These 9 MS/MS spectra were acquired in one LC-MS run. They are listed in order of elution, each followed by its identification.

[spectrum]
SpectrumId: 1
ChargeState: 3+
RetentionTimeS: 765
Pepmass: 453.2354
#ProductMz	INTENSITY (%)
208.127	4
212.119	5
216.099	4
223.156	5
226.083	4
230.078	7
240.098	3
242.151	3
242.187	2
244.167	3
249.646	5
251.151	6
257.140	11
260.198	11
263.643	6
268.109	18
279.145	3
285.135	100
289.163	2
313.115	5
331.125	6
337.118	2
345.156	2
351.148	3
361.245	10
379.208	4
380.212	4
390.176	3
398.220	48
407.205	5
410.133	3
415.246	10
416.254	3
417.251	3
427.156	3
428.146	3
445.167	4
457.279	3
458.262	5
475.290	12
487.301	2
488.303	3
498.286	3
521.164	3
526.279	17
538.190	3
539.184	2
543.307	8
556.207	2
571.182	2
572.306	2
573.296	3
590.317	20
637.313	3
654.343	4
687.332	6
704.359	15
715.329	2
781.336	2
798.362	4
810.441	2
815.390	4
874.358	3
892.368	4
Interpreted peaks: 260.198 -> y2, 361.245 -> y3, 475.290 -> y4, 590.317 -> y5, 704.359 -> y6, 285.135 -> b2, 398.220 -> b3, 526.279 -> b4, 263.643 -> b4++, 654.343 -> b5, 242.187 -> y2-H2O, 457.279 -> y4-H2O, 458.262 -> y4-NH3, 572.306 -> y5-H2O, 687.332 -> y6-NH3, 815.390 -> y7-NH3, 380.212 -> b3-H2O, 637.313 -> b5-NH3, 257.140 -> a2, 498.286 -> a4, 216.099 -> int(NT), 223.156 -> int(HI-CO), 230.078 -> int(ND), 242.151 -> int(IQ), 251.151 -> int(HI), 313.115 -> int(DNT-H2O), 331.125 -> int(DNT), 379.208 -> int(HIQ), 445.167 -> int(NDNT)
Interpretation: FHIQQNDNTIK
Reliability: 99%

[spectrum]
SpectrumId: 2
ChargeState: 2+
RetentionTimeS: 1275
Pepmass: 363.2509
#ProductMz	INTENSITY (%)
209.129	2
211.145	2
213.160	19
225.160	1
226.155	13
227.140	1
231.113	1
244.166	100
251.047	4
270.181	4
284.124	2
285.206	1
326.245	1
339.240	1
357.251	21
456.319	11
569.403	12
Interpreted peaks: 244.166 -> y2, 357.251 -> y3, 456.319 -> y4, 569.403 -> y5, 285.206 -> y5++, 270.181 -> b3, 226.155 -> y2-H2O, 227.140 -> y2-NH3, 339.240 -> y3-H2O, 211.145 -> int(IP), 213.160 -> int(VI), 326.245 -> int(IVI)
Interpretation: GVIVIPK
Reliability: 99%

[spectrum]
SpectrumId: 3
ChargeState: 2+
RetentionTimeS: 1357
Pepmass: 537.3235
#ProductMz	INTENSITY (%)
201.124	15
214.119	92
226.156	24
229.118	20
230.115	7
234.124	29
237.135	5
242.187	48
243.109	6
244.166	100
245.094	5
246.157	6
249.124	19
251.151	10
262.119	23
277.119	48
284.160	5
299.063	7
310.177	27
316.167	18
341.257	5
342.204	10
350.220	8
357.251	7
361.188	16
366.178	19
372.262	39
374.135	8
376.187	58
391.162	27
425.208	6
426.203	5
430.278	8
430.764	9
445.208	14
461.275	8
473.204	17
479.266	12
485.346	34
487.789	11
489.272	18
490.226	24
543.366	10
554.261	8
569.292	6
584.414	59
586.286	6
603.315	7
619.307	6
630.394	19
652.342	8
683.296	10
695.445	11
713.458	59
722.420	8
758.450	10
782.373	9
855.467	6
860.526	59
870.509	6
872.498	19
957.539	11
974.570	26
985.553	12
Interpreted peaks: 244.166 -> y2, 372.262 -> y3, 485.346 -> y4, 584.414 -> y5, 713.458 -> y6, 860.526 -> y7, 430.764 -> y7++, 974.570 -> y8, 487.789 -> y8++, 214.119 -> b2, 361.188 -> b3, 490.226 -> b4, 226.156 -> y2-H2O, 695.445 -> y6-H2O, 957.539 -> y8-NH3, 473.204 -> b4-NH3, 229.118 -> int(EV), 234.124 -> int(NF-CO), 242.187 -> int(LK), 249.124 -> int(FE-CO), 262.119 -> int(NF), 277.119 -> int(FE), 341.257 -> int(VLK), 342.204 -> int(EVL), 376.187 -> int(FEV), 391.162 -> int(NFE), 489.272 -> int(FEVL)
Interpretation: VNFEVLKPK
Reliability: 99%
Likely co-fragmented peptide: SLNQSLAIAR, 2+, precursor 536.81. Ions: 201.124 -> b2, 246.157 -> y2, 430.278 -> y4, 543.366 -> y5, 630.394 -> y6, 758.450 -> y7, 872.498 -> y8

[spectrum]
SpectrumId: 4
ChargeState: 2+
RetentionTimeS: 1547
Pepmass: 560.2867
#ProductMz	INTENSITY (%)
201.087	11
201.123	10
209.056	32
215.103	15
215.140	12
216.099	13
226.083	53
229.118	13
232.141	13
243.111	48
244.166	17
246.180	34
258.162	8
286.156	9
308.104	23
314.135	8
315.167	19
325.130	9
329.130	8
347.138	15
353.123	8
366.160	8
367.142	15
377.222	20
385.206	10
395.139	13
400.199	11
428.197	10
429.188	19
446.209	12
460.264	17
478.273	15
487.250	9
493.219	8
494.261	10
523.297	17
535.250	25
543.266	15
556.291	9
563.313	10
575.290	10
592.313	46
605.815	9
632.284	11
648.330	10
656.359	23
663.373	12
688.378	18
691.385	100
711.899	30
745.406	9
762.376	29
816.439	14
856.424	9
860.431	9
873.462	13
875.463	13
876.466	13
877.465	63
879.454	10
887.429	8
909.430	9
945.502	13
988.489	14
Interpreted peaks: 246.180 -> y2, 377.222 -> y3, 478.273 -> y4, 592.313 -> y5, 691.385 -> y6, 877.465 -> y7, 243.111 -> b2, 429.188 -> b3, 460.264 -> y4-H2O, 575.290 -> y5-NH3, 860.431 -> y7-NH3, 988.489 -> y8-NH3, 494.261 -> y8-H2O++, 226.083 -> b2-NH3, 216.099 -> int(NT), 258.162 -> int(WV-CO), 286.156 -> int(WV), 315.167 -> int(VNT), 329.130 -> int(NTM-H2O), 347.138 -> int(NTM), 400.199 -> int(WVN), 446.209 -> int(VNTM)
Interpretation: NQWVNTMVK
Reliability: 99%

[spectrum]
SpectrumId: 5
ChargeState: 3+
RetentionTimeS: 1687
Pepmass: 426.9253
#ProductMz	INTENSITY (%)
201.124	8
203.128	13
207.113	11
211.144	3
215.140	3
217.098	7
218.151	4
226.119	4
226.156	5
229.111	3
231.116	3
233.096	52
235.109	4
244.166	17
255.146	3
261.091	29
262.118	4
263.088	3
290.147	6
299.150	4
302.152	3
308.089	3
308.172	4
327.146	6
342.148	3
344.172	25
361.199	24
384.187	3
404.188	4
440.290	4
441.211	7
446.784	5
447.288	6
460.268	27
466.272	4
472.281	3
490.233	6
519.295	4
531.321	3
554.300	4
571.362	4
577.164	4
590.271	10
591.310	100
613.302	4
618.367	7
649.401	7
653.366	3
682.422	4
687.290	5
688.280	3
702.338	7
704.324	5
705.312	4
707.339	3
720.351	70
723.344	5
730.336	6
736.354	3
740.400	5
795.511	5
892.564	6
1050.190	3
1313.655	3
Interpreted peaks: 244.166 -> y2, 440.290 -> y4, 682.422 -> y6, 795.511 -> y7, 892.564 -> y8, 446.784 -> y8++, 201.124 -> b2, 226.156 -> y2-H2O
Interpretation: SIWPLNKPVPK
Reliability: 90%

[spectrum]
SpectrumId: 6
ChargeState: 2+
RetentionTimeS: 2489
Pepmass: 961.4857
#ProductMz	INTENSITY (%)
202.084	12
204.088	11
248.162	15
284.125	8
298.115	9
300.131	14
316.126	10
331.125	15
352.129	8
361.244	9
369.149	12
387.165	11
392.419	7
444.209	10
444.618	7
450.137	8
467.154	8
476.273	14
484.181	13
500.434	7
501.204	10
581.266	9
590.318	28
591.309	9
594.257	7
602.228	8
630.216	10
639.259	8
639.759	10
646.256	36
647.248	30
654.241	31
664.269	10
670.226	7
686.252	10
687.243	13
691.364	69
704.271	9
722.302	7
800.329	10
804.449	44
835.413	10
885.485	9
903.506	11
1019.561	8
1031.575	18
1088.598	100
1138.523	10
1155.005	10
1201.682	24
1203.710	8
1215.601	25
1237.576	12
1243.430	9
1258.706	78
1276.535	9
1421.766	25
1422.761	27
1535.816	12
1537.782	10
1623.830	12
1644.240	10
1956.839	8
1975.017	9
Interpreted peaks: 248.162 -> y2, 361.244 -> y3, 476.273 -> y4, 590.318 -> y5, 691.364 -> y6, 804.449 -> y7, 1031.575 -> y10, 1088.598 -> y11, 1201.682 -> y12, 1258.706 -> y13, 1421.766 -> y14, 1535.816 -> y15, 300.131 -> b3, 387.165 -> b4, 501.204 -> b5, 664.269 -> b6, 369.149 -> b4-H2O, 484.181 -> b5-NH3, 646.256 -> b6-H2O, 647.248 -> b6-NH3, 704.271 -> b7-NH3, 202.084 -> int(NS), 298.115 -> int(NNS-H2O), 316.126 -> int(NNS), 331.125 -> int(TND), 444.209 -> int(ITND), 1422.761 -> y14 isotope
Interpretation: ANNSNYGLGAGVITNDITK
Reliability: 99%

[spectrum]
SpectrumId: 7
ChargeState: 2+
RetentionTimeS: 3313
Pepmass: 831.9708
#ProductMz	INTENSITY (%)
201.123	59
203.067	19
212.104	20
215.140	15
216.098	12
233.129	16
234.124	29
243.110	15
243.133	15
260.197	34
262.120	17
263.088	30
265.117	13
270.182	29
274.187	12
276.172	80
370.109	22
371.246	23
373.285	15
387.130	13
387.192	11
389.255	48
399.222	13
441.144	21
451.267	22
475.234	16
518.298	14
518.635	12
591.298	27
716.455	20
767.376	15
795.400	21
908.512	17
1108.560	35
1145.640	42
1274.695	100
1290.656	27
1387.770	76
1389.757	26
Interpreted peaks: 260.197 -> y2, 373.285 -> y3, 716.455 -> y6, 1145.640 -> y10, 1274.695 -> y11, 1387.770 -> y12, 276.172 -> b2, 389.255 -> b3, 518.298 -> b4, 1290.656 -> b11, 371.246 -> b3-H2O, 215.140 -> int(LT), 243.133 -> int(IE)
Interpretation: FKIESNLDLTEILK
Reliability: 90%

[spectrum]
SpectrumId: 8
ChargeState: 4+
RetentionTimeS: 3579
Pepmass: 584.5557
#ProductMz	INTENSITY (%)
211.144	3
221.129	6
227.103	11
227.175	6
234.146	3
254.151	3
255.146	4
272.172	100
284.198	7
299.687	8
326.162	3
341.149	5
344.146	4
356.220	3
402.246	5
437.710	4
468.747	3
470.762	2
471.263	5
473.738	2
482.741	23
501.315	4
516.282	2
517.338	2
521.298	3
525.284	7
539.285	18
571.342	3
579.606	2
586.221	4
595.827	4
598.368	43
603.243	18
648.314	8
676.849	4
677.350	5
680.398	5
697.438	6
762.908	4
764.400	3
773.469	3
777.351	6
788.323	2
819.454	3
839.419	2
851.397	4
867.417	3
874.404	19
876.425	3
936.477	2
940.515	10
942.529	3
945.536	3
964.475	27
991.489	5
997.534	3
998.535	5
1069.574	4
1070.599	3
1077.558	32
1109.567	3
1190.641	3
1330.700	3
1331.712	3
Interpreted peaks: 272.172 -> y2, 648.314 -> y5, 777.351 -> y6, 874.404 -> y7, 437.710 -> y7++, 211.144 -> b2, 764.400 -> b7, 964.475 -> b9, 482.741 -> b9++, 1077.558 -> b10, 539.285 -> b10++, 1190.641 -> b11, 595.827 -> b11++, 255.146 -> y2-NH3, 473.738 -> b9-H2O++, 1330.700 -> b13-H2O, 284.198 -> a3, 936.477 -> a9, 227.103 -> int(PE), 341.149 -> int(PEN), 603.243 -> int(PENFD), 1331.712 -> b13-H2O isotope
Interpretation: LPTVTHDAELIASLPENFDPR
Reliability: 90%
Likely co-fragmented peptide: LIELGGPPYLVPVVQR, 3+, precursor 584.02. Ions: 227.175 -> b2, 356.220 -> b3, 402.246 -> y3, 501.315 -> y4, 598.368 -> y5, 680.398 -> b7, 697.438 -> y6, 940.515 -> b9

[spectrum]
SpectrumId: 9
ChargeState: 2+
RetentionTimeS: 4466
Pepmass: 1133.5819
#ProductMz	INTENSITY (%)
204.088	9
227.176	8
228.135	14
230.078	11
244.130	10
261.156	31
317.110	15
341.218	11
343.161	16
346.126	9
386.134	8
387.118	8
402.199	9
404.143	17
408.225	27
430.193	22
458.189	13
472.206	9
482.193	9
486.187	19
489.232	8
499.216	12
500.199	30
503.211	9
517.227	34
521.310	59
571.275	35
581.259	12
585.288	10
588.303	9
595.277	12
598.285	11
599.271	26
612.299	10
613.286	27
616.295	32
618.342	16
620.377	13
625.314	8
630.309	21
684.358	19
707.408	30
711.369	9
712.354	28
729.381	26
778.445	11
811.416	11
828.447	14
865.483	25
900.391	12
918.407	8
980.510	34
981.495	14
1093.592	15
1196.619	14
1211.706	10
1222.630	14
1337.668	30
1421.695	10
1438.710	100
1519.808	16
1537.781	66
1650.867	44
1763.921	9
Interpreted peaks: 261.156 -> y2, 408.225 -> y3, 521.310 -> y4, 620.377 -> y5, 707.408 -> y6, 778.445 -> y7, 865.483 -> y8, 980.510 -> y9, 1093.592 -> y10, 1222.630 -> y11, 1337.668 -> y12, 1438.710 -> y13, 1537.781 -> y14, 1650.867 -> y15, 1763.921 -> y16, 503.211 -> b5, 616.295 -> b6, 729.381 -> b7, 828.447 -> b8, 244.130 -> y2-NH3, 1421.695 -> y13-NH3, 486.187 -> b5-NH3, 598.285 -> b6-H2O, 599.271 -> b6-NH3, 711.369 -> b7-H2O, 712.354 -> b7-NH3, 811.416 -> b8-NH3, 588.303 -> a6, 227.176 -> int(LL), 228.135 -> int(NL), 230.078 -> int(DN), 317.110 -> int(SDN), 341.218 -> int(NLL), 343.161 -> int(DNL), 346.126 -> int(TDE), 404.143 -> int(SSDN), 430.193 -> int(SDNL)
Interpretation: VSSDNLLVTDEIDSASVLFNK
Reliability: 99%

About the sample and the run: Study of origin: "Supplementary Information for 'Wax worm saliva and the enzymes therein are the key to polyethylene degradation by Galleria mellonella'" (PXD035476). Sample organism: Galleria mellonella. Saliva diluted in Tris-Cl/NaCl/DTT/glycerol buffer; tryptic peptides separated on Easy-nLC 1000 with PepMap C18 (15 cm), 60 min gradient; Q Exactive HF, data-dependent top-15 HCD, positive mode; Sequest/Proteome Discoverer search. The sample: material: saliva; time: larva; medium: beeswax. The protease used was trypsin. The experiment used Q Exactive HF as its mass spectrometer.